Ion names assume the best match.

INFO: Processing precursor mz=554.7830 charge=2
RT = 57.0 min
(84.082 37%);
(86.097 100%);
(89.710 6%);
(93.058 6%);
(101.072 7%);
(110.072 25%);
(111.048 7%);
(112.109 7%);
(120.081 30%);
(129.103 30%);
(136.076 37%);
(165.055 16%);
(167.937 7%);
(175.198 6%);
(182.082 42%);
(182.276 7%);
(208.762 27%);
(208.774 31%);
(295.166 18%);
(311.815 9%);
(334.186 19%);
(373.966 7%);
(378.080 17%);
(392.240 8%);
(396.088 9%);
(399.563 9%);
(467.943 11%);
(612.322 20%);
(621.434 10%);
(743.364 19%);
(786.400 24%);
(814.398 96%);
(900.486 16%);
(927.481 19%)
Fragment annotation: y_1 +Y = 182.082, y_2 +L = 295.166, b_5 = 612.322, b_6 +M = 743.364, b_7 +A = 814.398, b_8 +L = 927.481, immonium L/I = 86.097, immonium Q = 101.072, immonium Y = 136.076
Interpretation: NRVQNMALY (secure)
Modifications: none
Monoisotopic mass: 1107.5495 Da
Explained intensity: 49%
Bond coverage: 4 of 8
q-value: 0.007
Source protein: Translocon-associated protein subunit delta (SSR4, P51571)
Protein positions: 59-67
Residues whose order the peaks leave open: N1-N5

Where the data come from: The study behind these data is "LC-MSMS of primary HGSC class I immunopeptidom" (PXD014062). organism=Homo sapiens. Experimental condition: material: ovarian tumor tissue; clinical group: high-grade serous ovarian carcinoma; extract: MHC class I immunoprecipitated peptides (W6/32). Enzyme: none (no digestion step). The peptides were measured on Q Exactive HF.